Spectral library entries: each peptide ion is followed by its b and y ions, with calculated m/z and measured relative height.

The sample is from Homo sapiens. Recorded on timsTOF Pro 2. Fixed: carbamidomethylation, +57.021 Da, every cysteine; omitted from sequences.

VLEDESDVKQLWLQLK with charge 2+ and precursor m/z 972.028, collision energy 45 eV
260.1969 43 y2
388.2554 8 y3
586.2719 100 b5
687.4188 55 y5
788.3309 32 b7
800.5029 45 y6
887.3993 58 b8
928.5615 78 y7
1155.7249 83 y9
1270.7518 29 y10
1357.7838 51 y11

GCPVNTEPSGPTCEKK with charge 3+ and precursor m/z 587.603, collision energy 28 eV
275.2078 51 y2
566.7688 64 y10++
617.2926 80 y11++
674.3141 100 y12++
723.8483 44 y13++
758.3138 37 b7
762.3815 40 y6
772.3747 78 y14++
819.4029 41 y7
906.4349 21 y8
1003.4877 41 y9
1347.6208 32 y12

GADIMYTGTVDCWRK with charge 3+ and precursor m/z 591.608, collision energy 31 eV
244.0928 39 b3
303.2139 44 y2
357.1768 42 b4
432.2133 63 y6++
482.7371 52 y7++
489.2932 17 y3
511.2478 53 y8++
561.7717 85 y9++
643.3033 100 y10++
649.3239 25 y4
708.8235 75 y11++
764.3508 17 y5
765.3656 29 y12++
822.8791 39 y13++
863.4193 31 y6
964.4669 10 y7
1021.4884 31 y8
1122.5360 42 y9
1285.5994 26 y10

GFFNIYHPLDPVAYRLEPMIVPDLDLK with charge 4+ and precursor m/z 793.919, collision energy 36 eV
260.1969 41 y2
350.6974 100 y6++
352.1656 21 b3
375.2238 22 y3
400.2316 29 y7++
466.2085 23 b4
488.3079 46 y4
545.2795 19 b9++
570.8203 20 y10++
579.2925 12 b5
602.7929 36 b10++
603.3348 21 y5
700.3876 60 y6
742.3559 16 b6
799.4560 20 y7
851.4658 21 y14++
879.4148 20 b7
886.9844 18 y15++
912.5400 12 y8
936.5186 24 y16++
976.4676 2 b8
985.0450 25 y17++
1017.0176 24 b17++
1042.5585 20 y18++
1043.5806 19 y9
1065.5439 21 b18++
1099.1005 23 y19++
1131.0642 18 b19++
1140.6333 16 y10
1147.6268 37 y20++
1187.6063 20 b20++
1204.5786 14 b10
1216.1564 15 y21++
1237.1405 21 b21++
1297.6880 18 y22++

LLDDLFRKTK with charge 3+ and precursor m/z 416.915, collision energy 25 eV
342.2024 28 b3
396.7581 72 y6++
454.2716 56 y7++
457.2293 36 b4
511.7851 100 y8++
532.3566 60 y4
568.3271 75 y9++
570.3134 82 b5
679.4250 56 y5
792.5090 86 y6
907.5359 30 y7
1022.5629 49 y8